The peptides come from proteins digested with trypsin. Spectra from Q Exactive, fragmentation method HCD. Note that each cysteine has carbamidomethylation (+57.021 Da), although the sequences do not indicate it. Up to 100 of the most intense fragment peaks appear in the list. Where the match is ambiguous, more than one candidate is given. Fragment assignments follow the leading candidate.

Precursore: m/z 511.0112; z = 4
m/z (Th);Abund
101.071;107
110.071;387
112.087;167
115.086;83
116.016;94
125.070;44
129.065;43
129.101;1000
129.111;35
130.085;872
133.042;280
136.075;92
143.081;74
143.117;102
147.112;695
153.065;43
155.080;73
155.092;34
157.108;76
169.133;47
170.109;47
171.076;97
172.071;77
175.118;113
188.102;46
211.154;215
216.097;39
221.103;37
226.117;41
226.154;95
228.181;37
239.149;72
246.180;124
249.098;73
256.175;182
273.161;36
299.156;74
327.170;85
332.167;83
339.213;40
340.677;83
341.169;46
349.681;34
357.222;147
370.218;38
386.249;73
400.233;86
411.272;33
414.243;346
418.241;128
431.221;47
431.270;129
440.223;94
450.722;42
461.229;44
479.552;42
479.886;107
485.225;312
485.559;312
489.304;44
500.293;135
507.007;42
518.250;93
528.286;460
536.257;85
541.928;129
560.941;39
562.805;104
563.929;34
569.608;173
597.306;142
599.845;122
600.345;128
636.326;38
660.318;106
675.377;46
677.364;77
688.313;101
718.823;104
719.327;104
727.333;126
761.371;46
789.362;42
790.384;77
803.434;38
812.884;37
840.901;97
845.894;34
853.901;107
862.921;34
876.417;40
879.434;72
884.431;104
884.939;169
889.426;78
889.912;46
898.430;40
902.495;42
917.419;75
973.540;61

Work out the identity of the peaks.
{"147.112": "y1 +K", "246.180": "y2 +V", "489.304": "y5 +ATA", "562.805": "y10++", "677.364": "y12++ +TQ", "256.175": "b2 +RV", "357.222": "b3 +T", "414.243": "b4 +G", "528.286": "b5 +N", "688.313": "b6 +C", "789.362": "b7 +T", "917.419": "b8 +Q", "727.333": "b12++", "485.225": "b12+++", "518.250": "b13+++ +V", "541.928": "b14+++ +A", "862.921": "b15++ +T", "898.430": "b16++ +A", "129.101": "y1-H2O", "130.085": "y1-NH3", "884.431": "y16-H2O++", "239.149": "b2-NH3", "339.213": "b3-H2O", "170.109": "b3-H2O++", "718.823": "b12-NH3++", "853.901": "b15-H2O++", "889.426": "b16-H2O++", "889.912": "b16-NH3++", "129.111": "a1", "228.181": "a2", "386.249": "a4", "500.293": "a5", "660.318": "a6", "761.371": "a7", "172.071": "int(GN)", "101.071": "imm. Q", "110.071": "imm. H", "112.087": "imm. R-NH3", "133.042": "imm. C(cam)", "485.559": "b12+++ 13C", "719.327": "b12-NH3++ 13C", "884.939": "y16-H2O++ 13C"}

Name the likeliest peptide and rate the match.
1) RVTGNCTQHQRDVATAVK | 99%

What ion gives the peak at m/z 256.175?
It is b2 at m/z 256.175: the first 2 residues (RV), charge 1+.

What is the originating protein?
Small ribosomal subunit protein bS18A (rpsR1, P66470), residues 46 to 63.

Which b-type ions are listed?
b2, b3, b4, b5, b6, b7, b8, b12, b13, b14, b15 and b16.